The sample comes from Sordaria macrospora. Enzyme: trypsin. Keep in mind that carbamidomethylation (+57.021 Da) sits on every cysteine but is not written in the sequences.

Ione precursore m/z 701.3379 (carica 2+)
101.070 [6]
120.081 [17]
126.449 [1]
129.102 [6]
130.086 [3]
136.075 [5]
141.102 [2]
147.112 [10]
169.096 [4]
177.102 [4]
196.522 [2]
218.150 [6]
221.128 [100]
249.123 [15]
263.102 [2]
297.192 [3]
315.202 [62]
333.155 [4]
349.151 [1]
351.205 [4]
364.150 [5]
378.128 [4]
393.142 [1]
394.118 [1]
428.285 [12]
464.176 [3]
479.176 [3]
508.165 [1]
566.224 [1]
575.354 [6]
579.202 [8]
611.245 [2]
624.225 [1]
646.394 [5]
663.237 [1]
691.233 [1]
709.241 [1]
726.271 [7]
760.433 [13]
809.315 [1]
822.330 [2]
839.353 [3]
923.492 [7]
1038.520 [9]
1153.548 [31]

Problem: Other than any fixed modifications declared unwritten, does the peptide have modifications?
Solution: None.

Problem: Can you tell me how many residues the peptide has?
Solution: The peptide is 12 residues long.

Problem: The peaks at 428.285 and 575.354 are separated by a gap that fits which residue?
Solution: The observed gap, 147.069, agrees with the residue mass of phenylalanine (F), 147.068.

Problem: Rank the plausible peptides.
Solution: TFDDYNAFLPAK
Match probability: 0.99

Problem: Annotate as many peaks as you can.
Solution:
y1: 147.112
y2: 218.150
y3: 315.202
y4: 428.285
y5: 575.354
y6: 646.394
y7: 760.433
y8: 923.492
y9: 1038.520
y10: 1153.548
b2: 249.123
b3: 364.150
b4: 479.176
y1-H2O: 129.102
y1-NH3: 130.086
y3-H2O: 297.192
b5-H2O: 624.225
b7-H2O: 809.315
a2: 221.128
PA-CO internal: 141.102
PA internal: 169.096
FD internal: 263.102
NAF internal: 333.155
YNA internal: 349.151
FDD internal: 378.128
DYN internal: 393.142
DYNA internal: 464.176
DDYN internal: 508.165
F immonium: 120.081
Y immonium: 136.075

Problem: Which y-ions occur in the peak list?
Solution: y1, y2, y3, y4, y5, y6, y7, y8, y9 and y10.

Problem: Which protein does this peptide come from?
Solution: Phospholipase (SMACR_01204, A0A8S8ZX26), residues 847 to 858.